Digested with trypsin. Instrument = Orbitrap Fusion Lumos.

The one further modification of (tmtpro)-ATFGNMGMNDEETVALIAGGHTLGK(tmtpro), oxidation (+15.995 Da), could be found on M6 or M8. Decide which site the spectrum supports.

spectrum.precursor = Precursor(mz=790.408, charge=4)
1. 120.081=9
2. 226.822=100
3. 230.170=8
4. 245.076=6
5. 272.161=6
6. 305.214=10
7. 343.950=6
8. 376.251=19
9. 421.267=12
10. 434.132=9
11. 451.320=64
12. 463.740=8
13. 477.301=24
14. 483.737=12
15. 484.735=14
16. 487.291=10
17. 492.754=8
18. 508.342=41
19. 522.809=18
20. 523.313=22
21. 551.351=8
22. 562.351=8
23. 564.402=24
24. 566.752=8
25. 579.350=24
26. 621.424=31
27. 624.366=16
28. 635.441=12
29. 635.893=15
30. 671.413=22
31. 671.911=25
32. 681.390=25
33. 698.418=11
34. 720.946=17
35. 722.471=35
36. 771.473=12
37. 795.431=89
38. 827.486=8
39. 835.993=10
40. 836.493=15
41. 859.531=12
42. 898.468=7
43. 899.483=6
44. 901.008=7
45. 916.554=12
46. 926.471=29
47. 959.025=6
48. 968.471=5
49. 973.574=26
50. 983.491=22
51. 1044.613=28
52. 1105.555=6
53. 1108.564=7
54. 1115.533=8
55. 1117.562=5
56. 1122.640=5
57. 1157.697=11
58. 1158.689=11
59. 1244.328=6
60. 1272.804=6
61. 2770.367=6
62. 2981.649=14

With the modification on M8 there is a fit to b6 at 926.471 and b7 at 983.491; with it on M6 there is not. The modification is assigned to M8: (tmtpro)-ATFGNMGM(ox)NDEETVALIAGGHTLGK(tmtpro).

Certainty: 0.99
Fragment ions:
451.32 → y1
508.34 → y2
621.42 → y3
722.47 → y4
859.53 → y5
916.55 → y6
973.57 → y7
487.29 → y7²⁺
1044.61 → y8
522.81 → y8²⁺
1157.70 → y9
579.35 → y9²⁺
635.89 → y10²⁺
671.41 → y11²⁺
720.95 → y12²⁺
771.47 → y13²⁺
835.99 → y14²⁺
376.25 → b1
477.30 → b2
624.37 → b3
681.39 → b4
795.43 → b5
926.47 → b6
983.49 → b7
421.27 → y5-H2O²⁺
827.49 → y14-NH3²⁺
1108.56 → y19-NH3²⁺
245.08 → int(DE)
272.16 → int(TVA)
434.13 → int(GM(ox)ND)
120.08 → imm(F)
305.21 → cleaved tag
523.31 → y8²⁺ isotope
671.91 → y11²⁺ isotope
836.49 → y14²⁺ isotope